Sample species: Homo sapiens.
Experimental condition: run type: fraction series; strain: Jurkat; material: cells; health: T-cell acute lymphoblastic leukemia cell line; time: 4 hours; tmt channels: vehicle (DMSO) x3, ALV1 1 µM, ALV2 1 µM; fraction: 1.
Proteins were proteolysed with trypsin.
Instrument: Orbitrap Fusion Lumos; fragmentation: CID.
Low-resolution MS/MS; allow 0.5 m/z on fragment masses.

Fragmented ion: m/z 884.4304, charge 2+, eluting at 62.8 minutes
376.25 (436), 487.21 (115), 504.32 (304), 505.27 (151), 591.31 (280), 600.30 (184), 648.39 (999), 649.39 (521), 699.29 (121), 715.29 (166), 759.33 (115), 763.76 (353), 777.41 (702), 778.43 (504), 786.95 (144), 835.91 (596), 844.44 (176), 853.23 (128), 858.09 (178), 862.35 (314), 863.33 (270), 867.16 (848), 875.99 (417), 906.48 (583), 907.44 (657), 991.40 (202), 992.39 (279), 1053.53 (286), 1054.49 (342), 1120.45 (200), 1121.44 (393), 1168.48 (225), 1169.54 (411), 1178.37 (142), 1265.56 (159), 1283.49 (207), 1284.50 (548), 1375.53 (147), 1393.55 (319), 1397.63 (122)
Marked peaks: y1 at 376.25; y2-NH3 at 487.21; y2 at 504.32; y3 at 591.31; b5 at 600.30; y4 at 648.39; y4 13C at 649.39; y10++ at 699.29; b6 at 715.29; y5-H2O at 759.33; y11++ at 763.76; y5 at 777.41; b7-H2O at 844.44; b7 at 862.35; y6 at 906.48; b8 at 991.40; y7 at 1053.53; b9 at 1120.45; y8 at 1168.48; y9-H2O at 1265.56; y9 at 1283.49; b12-NH3 at 1375.53
Best hit: LEELDDFEEGSQK(+229.16)
Match confidence: 99%
Formula: C73[13C]4H119N16[15N]O30 | Mass error: +2.8 ppm | Cleavages seen: 11 of 12 | Taxon: Homo sapiens